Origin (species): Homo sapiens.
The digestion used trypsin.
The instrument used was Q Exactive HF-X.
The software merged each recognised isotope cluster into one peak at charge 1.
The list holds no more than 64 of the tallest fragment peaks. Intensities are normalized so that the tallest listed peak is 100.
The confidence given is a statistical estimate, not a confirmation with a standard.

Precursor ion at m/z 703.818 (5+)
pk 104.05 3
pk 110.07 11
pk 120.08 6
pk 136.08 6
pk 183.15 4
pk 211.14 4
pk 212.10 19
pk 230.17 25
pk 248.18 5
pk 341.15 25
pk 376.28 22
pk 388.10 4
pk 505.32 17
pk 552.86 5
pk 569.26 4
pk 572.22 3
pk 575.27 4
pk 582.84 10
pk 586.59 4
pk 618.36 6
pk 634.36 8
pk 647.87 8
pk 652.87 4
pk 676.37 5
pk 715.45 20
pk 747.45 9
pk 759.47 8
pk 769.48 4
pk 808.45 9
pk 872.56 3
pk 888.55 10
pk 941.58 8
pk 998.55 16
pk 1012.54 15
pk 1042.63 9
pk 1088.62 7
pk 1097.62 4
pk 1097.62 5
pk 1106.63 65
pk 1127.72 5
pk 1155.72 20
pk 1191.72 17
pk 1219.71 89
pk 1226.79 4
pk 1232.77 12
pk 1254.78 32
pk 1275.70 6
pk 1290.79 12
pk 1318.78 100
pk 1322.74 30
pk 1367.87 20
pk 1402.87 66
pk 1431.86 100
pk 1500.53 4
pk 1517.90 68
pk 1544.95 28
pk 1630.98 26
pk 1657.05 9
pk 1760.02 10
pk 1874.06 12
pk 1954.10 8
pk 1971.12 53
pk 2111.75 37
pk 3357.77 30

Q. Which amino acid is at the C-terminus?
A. The residue is lysine (K).

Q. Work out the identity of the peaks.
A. 376.28 = y1+ +K(tmt), 505.32 = y2+ +E, 634.36 = y3+ +E, 747.45 = y4+ +L, 552.86 = y5++ +K(tmt), 1232.77 = y6+ +Q, 1402.87 = y8+ +GL, 1517.90 = y9+ +D, 1630.98 = y10+ +I, 1760.02 = y11+ +E, 1874.06 = y12+ +N, 1971.12 = y13+ +P, 759.47 = b3+ +(tmt)-GK(tmt)D, 872.56 = b4+ +L, 1106.63 = b6+ +SM(ox), 1219.71 = b7+ +I, 1318.78 = b8+ +V, 1431.86 = b9+ +L, 1544.95 = b10+ +L, 1954.10 = y13-NH3+, 941.58 = b5-H2O+, 1042.63 = b6-CH4SO+, 1088.62 = b6-H2O+, 1155.72 = b7-CH4SO+, 1254.78 = b8-CH4SO+, 1367.87 = b9-CH4SO+, 1191.72 = a7+, 1290.79 = a8+, 183.15 = LP-CO internal, 211.14 = LP internal, 212.10 = PN internal, 341.15 = PNE internal, 569.26 = PNEID internal, 104.05 = imm M, 230.17 = whole tag

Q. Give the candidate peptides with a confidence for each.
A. (tmt)-GK(tmt)DLSM(ox)IVLLPNEIDGLQK(tmt)LEEK(tmt) - almost certain

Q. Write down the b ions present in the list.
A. b3, b4, b6, b7, b8, b9 and b10.

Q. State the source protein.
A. Serpin B3 (SERPINB3, P29508), residues 238 to 260; it is shared, with other genes numbering 1.

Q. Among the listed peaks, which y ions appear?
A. y1, y2, y3, y4, y5, y6, y8, y9, y10, y11, y12 and y13.

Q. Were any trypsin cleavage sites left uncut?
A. 2, C-terminal to K2 and K19.